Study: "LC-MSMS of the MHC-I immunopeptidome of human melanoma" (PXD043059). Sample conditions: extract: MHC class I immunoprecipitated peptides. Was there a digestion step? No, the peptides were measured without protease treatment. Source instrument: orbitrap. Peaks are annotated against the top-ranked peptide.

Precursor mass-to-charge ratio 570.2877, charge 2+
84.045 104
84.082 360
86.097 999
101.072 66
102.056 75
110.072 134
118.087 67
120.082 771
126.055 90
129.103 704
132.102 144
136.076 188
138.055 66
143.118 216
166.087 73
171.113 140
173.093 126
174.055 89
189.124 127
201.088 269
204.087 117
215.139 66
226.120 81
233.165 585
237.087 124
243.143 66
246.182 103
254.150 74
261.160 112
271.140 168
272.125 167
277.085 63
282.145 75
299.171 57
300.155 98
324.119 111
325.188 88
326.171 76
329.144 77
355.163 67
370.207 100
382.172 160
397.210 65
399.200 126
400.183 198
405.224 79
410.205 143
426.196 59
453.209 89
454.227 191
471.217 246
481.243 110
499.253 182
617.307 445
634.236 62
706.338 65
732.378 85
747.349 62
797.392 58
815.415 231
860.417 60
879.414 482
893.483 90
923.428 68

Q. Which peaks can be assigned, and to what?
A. E-H2O immonium (84.05), K-NH3 immonium (84.08), L/I immonium (86.10), E immonium (102.06), y1 (118.09), F immonium (120.08), a2 (233.17), y2 (246.18), b2 (261.16), y6 (732.38), y7-CH4SO (815.42), y7 (879.41)

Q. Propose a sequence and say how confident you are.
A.
1. FIM(+15.99)EELDKV - strong

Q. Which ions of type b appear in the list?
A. b2.

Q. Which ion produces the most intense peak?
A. Peak m/z 86.097 -> L/I immonium: the immonium ion of leucine or isoleucine.

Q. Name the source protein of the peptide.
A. Pannexin-1 (PANX1, Q96RD7), residues 141 to 149.

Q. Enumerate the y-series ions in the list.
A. y1, y2, y6 and y7.